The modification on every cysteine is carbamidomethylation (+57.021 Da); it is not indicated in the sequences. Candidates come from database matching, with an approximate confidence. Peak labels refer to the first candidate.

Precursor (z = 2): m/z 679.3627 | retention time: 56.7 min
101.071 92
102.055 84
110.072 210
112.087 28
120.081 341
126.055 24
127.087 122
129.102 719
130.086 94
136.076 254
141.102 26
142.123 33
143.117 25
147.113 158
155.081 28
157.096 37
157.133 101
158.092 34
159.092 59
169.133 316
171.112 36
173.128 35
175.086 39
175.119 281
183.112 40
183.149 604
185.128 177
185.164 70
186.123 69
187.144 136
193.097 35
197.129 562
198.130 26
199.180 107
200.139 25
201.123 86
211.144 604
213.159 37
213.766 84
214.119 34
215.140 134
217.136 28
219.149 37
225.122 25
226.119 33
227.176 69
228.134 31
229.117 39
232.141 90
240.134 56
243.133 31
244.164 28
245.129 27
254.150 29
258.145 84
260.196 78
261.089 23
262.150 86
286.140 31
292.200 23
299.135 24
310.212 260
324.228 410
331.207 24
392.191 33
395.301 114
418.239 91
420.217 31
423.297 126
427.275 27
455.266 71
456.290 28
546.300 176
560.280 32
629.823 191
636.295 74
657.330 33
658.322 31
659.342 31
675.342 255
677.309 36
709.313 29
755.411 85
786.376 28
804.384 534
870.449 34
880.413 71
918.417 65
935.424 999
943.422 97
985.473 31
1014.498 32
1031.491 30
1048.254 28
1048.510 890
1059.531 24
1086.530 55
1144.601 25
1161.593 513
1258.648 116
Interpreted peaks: immonium Q at 101.07, immonium E at 102.06, immonium R-17 at 112.09, internal-GV-28 at 129.10, internal-GV at 157.10, y1-17 at 158.09, a2 at 169.13, y1 at 175.12, internal-PL-28 at 183.15, b2 at 197.13, b2 iso1 at 198.13, internal-LL-28 at 199.18, internal-PL at 211.14, internal-LL at 227.18, internal-ME at 261.09, y2 at 262.15, b3-18 at 292.20, b3 at 310.21, internal-PLL at 324.23, a4 at 395.30, y4 at 418.24, b4 at 423.30, internal-PLLM at 455.27, y5 at 546.30, y11^2 at 629.82, y6-18 at 657.33, y6-17 at 658.32, y6 at 675.34, y7-18 at 786.38, y7 at 804.38, y8 at 935.42, y9-17 at 1031.49, y9 at 1048.51, y10 at 1161.59, y11 at 1258.65
Best match: VPLLMEEQGVSR
How sure: confident, 99%
PTMs: none | Elemental formula: C58H100N16O19S | Theoretical neutral mass: 1356.7071 Da | Error: +2.7 ppm | Share of listed intensity explained: 68% | Bonds covered: 10 of 11 | Protein's organism: Dreissena polymorpha | Precursor neutral mass: 1356.711 Da | Order not fixed by the main ion series: G9-V10

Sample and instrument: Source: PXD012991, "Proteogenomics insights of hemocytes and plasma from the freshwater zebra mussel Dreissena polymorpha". Sample origin: Dreissena polymorpha. Protein digestion was performed with trypsin. The data come from Q Exactive.